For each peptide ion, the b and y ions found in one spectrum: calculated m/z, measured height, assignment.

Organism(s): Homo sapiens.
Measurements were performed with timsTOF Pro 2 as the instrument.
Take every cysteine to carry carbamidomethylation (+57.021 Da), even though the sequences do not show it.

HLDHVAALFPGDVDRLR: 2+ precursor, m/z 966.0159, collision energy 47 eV
366.177 887 <b3>
602.305 1000 <b5>
658.399 453 <y5>
673.342 698 <b6>
773.426 688 <y6>
857.463 651 <b8>
1004.531 651 <b9>
1273.632 604 <b12>
1487.728 94 <b14>

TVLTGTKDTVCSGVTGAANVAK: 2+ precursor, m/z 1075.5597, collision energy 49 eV
317.218 694 <y3>
502.298 694 <y5>
701.419 521 <b7>
731.405 531 <y8>
816.446 1000 <b8>
1016.562 643 <b10>
1176.593 725 <b11>

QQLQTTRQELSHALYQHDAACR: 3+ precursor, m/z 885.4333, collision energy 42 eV
477.224 880 <y4>
557.286 543 <b9^2>
714.826 870 <y12^2>
729.310 1000 <y6>
761.392 978 <b13^2>
817.934 880 <b14^2>
857.368 359 <y7>
899.466 685 <b15^2>
963.495 641 <b16^2>
984.522 467 <b8>
1020.432 565 <y8>
1032.025 109 <b17^2>
1089.538 652 <b18^2>
1133.516 783 <y9>
1199.588 239 <y20^2>
1204.553 576 <y10>
1226.649 663 <b10>
1240.590 228 <b21^2>
1263.617 565 <y21^2>
1313.681 446 <b11>

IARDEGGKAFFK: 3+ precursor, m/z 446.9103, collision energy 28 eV
294.181 248 <y2>
341.230 378 <b3>
377.716 319 <y7^2>
414.222 254 <b8^2>
441.250 199 <y3>
449.741 264 <b9^2>
456.257 283 <b4>
512.287 186 <y4>
523.275 218 <b10^2>
577.801 199 <y10^2>
585.299 212 <b5>
596.809 313 <b11^2>
613.320 1000 <y11^2>
640.382 199 <y5>
642.321 313 <b6>
697.403 205 <y6>
699.342 309 <b7>
754.425 189 <y7>
827.437 195 <b8>

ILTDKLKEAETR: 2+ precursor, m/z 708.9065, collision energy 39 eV
227.175 690 <b2>
328.223 900 <b3>
443.250 570 <b4>
476.246 1000 <y4>
571.345 400 <b5>
605.289 650 <y5>
684.429 550 <b6>
733.384 550 <y6>
812.524 510 <b7>
846.468 630 <y7>
941.567 670 <b8>
974.563 770 <y8>
1089.590 490 <y9>
1190.638 380 <y10>

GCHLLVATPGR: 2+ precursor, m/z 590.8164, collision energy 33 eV
329.193 352 <y3>
355.118 871 <b3>
430.241 234 <y4>
468.202 727 <b4>
501.278 512 <y5>
581.286 387 <b5>
600.346 1000 <y6>
680.355 184 <b6>
713.430 918 <y7>
751.392 340 <b7>
826.515 344 <y8>
852.440 164 <b8>
963.573 324 <y9>
1006.514 176 <b10>